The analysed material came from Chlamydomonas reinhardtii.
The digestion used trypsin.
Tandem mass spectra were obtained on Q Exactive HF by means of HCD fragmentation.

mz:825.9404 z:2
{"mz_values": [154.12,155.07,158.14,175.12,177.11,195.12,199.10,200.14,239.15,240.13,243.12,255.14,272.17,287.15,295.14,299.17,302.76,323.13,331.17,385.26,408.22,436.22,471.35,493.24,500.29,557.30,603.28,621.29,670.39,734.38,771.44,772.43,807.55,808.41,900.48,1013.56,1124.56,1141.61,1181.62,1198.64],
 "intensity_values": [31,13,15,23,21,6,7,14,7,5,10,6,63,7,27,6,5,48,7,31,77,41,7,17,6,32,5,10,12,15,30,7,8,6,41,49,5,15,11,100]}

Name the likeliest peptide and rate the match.
QPGGIGQLETLGDLPR (0.99)

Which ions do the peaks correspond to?
- y11, 1198.64
- y2, 272.17
- y9, 1013.56
- b4-NH3, 323.13
- b5-NH3, 436.22
- y8, 900.48
- y5, 557.30
- y3, 385.26
- y7, 771.44
- y1, 175.12
- b6-NH3, 493.24
- y10, 1141.61
- b8-NH3, 734.38
- y6, 670.39
- y11-NH3, 1181.62
- b7-NH3, 621.29
- y4, 500.29
- a3, 255.14
- int IGQ, 299.17

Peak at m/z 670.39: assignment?
m/z 670.39: y6, the last 6 residues (LGDLPR), charge 1+.